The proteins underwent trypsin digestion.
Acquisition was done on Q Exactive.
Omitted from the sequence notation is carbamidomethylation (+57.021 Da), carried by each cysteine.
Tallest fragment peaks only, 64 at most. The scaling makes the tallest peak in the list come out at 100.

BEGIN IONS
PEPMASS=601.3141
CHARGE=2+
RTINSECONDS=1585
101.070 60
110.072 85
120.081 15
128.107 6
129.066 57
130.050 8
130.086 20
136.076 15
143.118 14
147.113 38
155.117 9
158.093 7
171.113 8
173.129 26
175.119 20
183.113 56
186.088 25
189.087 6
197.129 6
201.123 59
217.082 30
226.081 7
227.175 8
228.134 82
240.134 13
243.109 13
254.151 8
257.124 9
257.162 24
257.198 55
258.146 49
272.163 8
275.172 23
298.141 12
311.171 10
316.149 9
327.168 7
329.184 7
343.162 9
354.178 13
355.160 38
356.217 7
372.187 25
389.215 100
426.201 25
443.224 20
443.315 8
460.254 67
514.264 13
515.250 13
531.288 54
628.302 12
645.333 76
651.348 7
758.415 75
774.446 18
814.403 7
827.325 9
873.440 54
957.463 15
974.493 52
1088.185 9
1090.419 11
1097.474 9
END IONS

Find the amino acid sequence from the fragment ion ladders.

Taking the precursor at m/z 601.3141 with its charge of 2+, we get a neutral mass of 1200.614 Da.

Start at 19.018 (water plus a proton) and follow the y series from the C-terminus:
y1 147.113: +128.095 = K
y2 275.172: +128.059 = Q
y3 389.215: +114.043 = N
y4 460.254: +71.039 = A
y5 531.288: +71.034 = A
y6 645.333: +114.045 = N
y7 758.415: +113.082 = L/I
y8 873.440: +115.025 = D
y9 974.493: +101.053 = T
Difference between MH+ and the last y ion: 227.13 = a gap that fits A + R, or L/I + N, or Q + V (order open)

The b ladder begins at 1.007 (a proton) and is read from the N-terminus:
b? 129.066: +128.059 = a gap that fits Q, or A + G (order open)
b? 228.134: +99.068 = V
b? 329.184: +101.050 = T

Combined: [128.059]VTDLNAANQK. These steps give only the mass of each gap. Leu and Ile weigh the same, so both are written L.

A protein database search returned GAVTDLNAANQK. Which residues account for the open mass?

128.059 = GA (calculated 128.059)
Total: 1200.610 Da calculated, 1200.614 Da from the precursor.

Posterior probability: 99%
Fragment assignments: 101.070: a2, 129.066: b2, 130.086: y1-17, 143.118: internal-AV-28, 147.113: y1, 158.093: internal-NA-28, 171.113: internal-AV, 173.129: internal-VT-28, 183.113: internal-VT-18, 186.088: internal-NA, 189.087: internal-TD-28, 201.123: internal-VT, 217.082: internal-TD, 228.134: b3, 243.109: internal-NQ, 254.151: internal-AVT-18, 257.124: internal-NAA, 257.162: y2-18, 258.146: y2-17, 272.163: internal-AVT, 275.172: y2, 298.141: internal-VTD-18, 311.171: b4-18, 316.149: internal-VTD, 329.184: b4, 343.162: internal-DLN, 372.187: y3-17, 389.215: y3, 426.201: b5-18, 443.224: y4-17, 460.254: y4, 514.264: y5-17, 531.288: y5, 628.302: y6-17, 645.333: y6, 758.415: y7, 873.440: y8, 957.463: y9-17, 974.493: y9